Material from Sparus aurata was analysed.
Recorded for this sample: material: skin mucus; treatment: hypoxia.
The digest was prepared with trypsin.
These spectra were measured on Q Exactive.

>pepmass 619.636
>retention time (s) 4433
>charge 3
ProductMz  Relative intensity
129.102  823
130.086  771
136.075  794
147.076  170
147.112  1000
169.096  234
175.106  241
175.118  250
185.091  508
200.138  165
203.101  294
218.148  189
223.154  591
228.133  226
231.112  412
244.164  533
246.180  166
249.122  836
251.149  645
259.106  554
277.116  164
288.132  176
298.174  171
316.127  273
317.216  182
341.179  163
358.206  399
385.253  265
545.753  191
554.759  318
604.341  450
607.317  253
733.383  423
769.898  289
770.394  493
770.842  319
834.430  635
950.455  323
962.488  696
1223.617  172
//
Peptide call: HLNLEYHSNMVSDAVK
How sure: high, 99%
Could also be: none close
Source protein: Isocitrate dehydrogenase [NAD] subunit, mitochondrial (IDH3B, A0A671UD41)
Protein positions: 339-354
Species: Sparus aurata
Measured neutral mass: 1855.886 Da
Order not shown by the fragments: H1-L2, N3-E5, Y6-H7, S8-N9, M10-D13
Peaks accounted for: 129.102 is y(1)-H2O | 130.086 is y(1)-NH3 | 136.075 is immonium Y | 147.112 is y(1) | 223.154 is a(2) | 246.180 is y(2) | 251.149 is b(2) | 317.216 is y(3) | 545.753 is b(9)-H2O++ | 554.759 is b(9)++ | 607.317 is b(5) | 770.842 is b(13)++ | 950.455 is y(9)